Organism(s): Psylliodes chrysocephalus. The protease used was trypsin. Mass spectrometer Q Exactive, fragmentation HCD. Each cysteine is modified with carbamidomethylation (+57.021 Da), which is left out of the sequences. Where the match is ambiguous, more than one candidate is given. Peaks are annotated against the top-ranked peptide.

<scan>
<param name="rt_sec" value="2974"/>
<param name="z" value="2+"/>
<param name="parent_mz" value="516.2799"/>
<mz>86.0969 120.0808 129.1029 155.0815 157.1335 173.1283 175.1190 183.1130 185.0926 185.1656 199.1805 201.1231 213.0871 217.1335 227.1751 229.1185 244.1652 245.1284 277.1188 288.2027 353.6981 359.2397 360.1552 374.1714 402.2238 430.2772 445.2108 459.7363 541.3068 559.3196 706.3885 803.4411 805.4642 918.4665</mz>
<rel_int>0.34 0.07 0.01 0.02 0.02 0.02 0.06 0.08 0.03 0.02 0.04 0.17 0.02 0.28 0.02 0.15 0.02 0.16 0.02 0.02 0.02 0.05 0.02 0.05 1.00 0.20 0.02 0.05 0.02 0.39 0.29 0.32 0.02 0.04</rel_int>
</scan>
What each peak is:
175.1190: y1 +R
288.2027: y2 +L
359.2397: y3 +A
430.2772: y4 +A
559.3196: y5 +E
706.3885: y6 +F
353.6981: y6^2+
803.4411: y7 +P
402.2238: y7^2+
918.4665: y8 +D
459.7363: y8^2+
229.1185: b2 +ID
541.3068: y5-18
201.1231: a2
185.0926: internal DP-28
213.0871: internal DP
217.1335: internal PF-28
245.1284: internal PF
277.1188: internal FE
360.1552: internal DPF
374.1714: internal PFE
445.2108: internal PFEA
86.0969: imm. L/I
120.0808: imm. F
Call: IDPFEAALR - firm
Mods: none
Formula: C47H74N12O14
Theoretical neutral mass: 1030.5447 Da
Error: +0.5 ppm
From protein: Bleomycin hydrolase (PSYICH_LOCUS9097, A0A9P0CQS6)
Position in protein: 39-47
Neutral mass: 1030.545 Da
Order not shown by the fragments: none